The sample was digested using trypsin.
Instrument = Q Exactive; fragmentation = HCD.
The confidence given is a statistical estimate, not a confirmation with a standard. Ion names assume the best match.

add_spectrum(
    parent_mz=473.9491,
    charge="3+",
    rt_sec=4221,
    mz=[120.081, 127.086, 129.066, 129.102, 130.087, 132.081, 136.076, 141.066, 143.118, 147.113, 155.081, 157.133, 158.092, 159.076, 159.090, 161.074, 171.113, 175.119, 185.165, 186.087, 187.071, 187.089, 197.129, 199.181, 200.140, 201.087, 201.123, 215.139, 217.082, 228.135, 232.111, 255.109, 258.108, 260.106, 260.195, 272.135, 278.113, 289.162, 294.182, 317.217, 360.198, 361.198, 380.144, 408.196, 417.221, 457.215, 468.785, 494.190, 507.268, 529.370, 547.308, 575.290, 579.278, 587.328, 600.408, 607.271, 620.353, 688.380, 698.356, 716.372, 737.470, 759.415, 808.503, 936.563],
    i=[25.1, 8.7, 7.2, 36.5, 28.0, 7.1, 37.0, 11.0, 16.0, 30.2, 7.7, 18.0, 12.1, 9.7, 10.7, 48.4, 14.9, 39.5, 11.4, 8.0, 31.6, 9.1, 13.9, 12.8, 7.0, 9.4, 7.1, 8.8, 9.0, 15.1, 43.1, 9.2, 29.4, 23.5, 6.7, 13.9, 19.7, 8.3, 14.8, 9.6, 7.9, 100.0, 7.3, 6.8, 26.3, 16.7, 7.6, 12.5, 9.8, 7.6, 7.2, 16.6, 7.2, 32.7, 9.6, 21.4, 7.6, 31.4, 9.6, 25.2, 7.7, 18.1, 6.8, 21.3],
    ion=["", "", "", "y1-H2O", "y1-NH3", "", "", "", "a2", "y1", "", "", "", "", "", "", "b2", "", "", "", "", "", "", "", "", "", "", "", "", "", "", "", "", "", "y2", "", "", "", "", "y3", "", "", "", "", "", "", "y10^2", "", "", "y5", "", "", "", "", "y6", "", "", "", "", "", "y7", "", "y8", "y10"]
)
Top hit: IGEAIGAAHAVIGLK [good]
Share of listed intensity explained: 18% | Bonds covered: 9 of 14 | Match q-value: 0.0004 | Measured neutral mass: 1418.825 Da | Residues whose order the peaks leave open: I1-G2, E3-I5, G6-A7, V11-I12